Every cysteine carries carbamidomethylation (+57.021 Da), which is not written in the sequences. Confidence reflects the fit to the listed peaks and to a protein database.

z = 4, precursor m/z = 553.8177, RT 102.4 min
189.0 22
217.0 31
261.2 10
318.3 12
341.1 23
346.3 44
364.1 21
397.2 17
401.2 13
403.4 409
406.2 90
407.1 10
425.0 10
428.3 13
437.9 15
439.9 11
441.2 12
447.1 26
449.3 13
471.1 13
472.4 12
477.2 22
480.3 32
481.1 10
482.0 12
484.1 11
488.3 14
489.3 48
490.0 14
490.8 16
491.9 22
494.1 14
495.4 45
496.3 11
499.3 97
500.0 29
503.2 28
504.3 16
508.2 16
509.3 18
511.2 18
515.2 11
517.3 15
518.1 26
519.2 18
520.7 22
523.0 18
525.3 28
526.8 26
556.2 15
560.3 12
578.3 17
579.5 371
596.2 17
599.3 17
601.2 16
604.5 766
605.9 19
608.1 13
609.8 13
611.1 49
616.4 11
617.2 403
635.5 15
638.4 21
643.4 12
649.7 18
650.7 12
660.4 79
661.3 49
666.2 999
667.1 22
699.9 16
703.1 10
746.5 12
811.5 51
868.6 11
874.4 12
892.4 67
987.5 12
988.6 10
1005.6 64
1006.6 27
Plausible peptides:
- DTFLTGEKIPLWPLLQKGR	99%
PTMs: none; Calculated monoisotopic mass: 2211.2416 Da; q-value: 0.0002
Annotation: 189.0 a2, 217.0 b2, 364.1 b3, 403.4 y10+++, 406.2 y7++, 477.2 b4, 499.3 y8++, 503.2 b9++, 526.8 y13+++, 579.5 y15+++, 604.5 y10++, 617.2 y16+++ or b6-H2O, 666.2 y17+++, 811.5 y7, 892.4 b8, 1005.6 b9, 1006.6 b9 13C

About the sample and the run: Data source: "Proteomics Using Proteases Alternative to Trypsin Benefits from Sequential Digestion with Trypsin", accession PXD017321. The biological source of the sample is Schizosaccharomyces pombe OY26. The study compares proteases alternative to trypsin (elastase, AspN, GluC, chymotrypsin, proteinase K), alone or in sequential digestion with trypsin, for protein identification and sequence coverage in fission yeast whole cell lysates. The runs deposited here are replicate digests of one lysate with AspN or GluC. Sample details: strain: oy26; material: whole cell lysate; extract: in-gel digest with AspN. The digestion used Asp-N. Instrument: LTQ Orbitrap Elite; fragmentation: CID. Fragment m/z values are accurate only to about 0.5.